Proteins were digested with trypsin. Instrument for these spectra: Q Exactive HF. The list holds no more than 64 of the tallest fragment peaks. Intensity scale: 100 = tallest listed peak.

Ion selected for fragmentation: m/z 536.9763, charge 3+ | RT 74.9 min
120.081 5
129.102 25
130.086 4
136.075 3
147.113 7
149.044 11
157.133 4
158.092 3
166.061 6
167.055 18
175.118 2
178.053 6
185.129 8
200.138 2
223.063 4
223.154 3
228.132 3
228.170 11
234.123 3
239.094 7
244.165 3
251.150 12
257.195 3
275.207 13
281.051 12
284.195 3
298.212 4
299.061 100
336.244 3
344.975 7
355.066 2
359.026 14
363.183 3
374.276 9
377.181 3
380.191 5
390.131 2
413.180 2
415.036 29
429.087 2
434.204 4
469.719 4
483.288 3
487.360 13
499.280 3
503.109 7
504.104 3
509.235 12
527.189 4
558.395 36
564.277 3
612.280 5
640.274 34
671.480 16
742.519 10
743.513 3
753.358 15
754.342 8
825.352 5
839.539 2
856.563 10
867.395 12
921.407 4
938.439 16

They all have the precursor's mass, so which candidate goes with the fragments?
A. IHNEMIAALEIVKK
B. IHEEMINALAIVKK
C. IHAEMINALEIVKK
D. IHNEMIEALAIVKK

B.

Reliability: confident, 99%
Annotated peaks:
y5	558.395
b5	640.274
y1-18	129.102
b8	938.439
y6	671.480
b6	753.358
y2	275.207
y4	487.360
b4	509.235
b7	867.395
b2	251.150
int VK	228.170
y8	856.563
y7	742.519
y3	374.276
int AL	185.129
y1	147.113
b3	380.191
a5	612.280
int HEEM	527.189
int AL-28	157.133
b7^2+	434.204
int LAI	298.212
b8^2+	469.719
b8-17	921.407
y1-17	130.086
int IN	228.132
a2	223.154
y13^3+	499.280
int AIV	284.195
y6^2+	336.244
y2-18	257.195
b6^2+	377.181
int IN-28	200.138
int EEM	390.131
y8-17	839.539